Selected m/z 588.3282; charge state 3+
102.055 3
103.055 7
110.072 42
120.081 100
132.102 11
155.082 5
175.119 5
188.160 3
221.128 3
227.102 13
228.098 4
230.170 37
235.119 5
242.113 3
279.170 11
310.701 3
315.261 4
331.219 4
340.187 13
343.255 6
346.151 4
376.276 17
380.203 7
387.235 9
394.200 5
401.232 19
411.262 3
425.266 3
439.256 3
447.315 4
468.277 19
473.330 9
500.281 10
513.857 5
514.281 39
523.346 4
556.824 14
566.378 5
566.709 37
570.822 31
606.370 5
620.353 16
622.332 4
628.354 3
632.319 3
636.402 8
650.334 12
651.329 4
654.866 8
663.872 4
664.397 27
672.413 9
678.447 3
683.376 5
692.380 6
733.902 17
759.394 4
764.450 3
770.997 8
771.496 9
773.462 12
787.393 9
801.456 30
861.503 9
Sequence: [TMT6plex]-THPVHPELVSGTFL (99%)
Intensity explained: 65%; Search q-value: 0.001; From protein: DNA replication licensing factor MCM6 (Mcm6, P97311); Position in protein: 144-157; Organism: Mus musculus; Stretches of unproven order: P3-V4, P6-E7
Matched peaks:
mz,ion
132.102,y1
279.170,y2
331.219,b1
468.277,b2
664.397,b4
801.456,b5
401.232,b5(2+)
514.281,b7(2+)
570.822,b8(2+)
620.353,b9(2+)
663.872,b10(2+)
692.380,b11(2+)
654.866,b10-H2O(2+)
683.376,b11-H2O(2+)
733.902,b12-H2O(2+)
636.402,a4
773.462,a5
227.102,PE internal
235.119,HP internal
340.187,PEL internal
439.256,PELV internal
102.055,imm(E)
110.072,imm(H)
120.081,imm(F)
230.170,whole tag

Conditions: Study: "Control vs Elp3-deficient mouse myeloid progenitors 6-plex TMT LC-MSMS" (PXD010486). The sample material stems from Mus musculus. Protease for the digest: trypsin. The experiment used Q Exactive as its mass spectrometer.